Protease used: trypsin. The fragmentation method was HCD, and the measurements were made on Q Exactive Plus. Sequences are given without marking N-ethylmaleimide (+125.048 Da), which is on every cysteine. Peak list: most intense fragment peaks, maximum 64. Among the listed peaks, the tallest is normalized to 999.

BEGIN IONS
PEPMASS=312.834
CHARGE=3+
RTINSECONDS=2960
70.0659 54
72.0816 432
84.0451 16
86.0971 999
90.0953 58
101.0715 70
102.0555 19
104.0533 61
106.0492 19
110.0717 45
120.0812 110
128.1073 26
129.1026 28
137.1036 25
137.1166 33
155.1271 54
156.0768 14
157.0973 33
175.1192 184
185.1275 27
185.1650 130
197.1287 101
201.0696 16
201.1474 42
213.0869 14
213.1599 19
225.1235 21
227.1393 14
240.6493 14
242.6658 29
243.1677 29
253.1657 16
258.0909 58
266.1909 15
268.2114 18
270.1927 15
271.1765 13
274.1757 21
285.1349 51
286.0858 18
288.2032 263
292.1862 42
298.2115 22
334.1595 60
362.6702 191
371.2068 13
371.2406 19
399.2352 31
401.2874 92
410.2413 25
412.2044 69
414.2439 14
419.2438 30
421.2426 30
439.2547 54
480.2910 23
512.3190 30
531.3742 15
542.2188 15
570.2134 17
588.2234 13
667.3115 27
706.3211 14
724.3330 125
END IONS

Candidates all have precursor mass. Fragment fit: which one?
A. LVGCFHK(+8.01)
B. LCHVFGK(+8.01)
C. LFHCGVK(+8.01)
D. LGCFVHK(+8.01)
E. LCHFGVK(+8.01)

A: LVGCFHK(+8.01). b and y ions matched to peaks: 9 for A, 2 for B, 2 for C, 3 for D and 2 for E.

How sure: 99%
Labelled peaks:
155.13: y1
292.19: y2
439.25: y3
667.31: y4
334.16: y4^2
724.33: y5
362.67: y5^2
412.20: y6^2
213.16: b2
137.12: y1-H2O
274.18: y2-H2O
421.24: y3-H2O
185.17: a2
129.10: internal VG-CO
157.10: internal VG
258.09: internal GC-CO
285.13: internal FH
286.09: internal GC
570.21: internal GCFH
72.08: Imm-V
86.10: Imm-L/I
110.07: Imm-H
120.08: Imm-F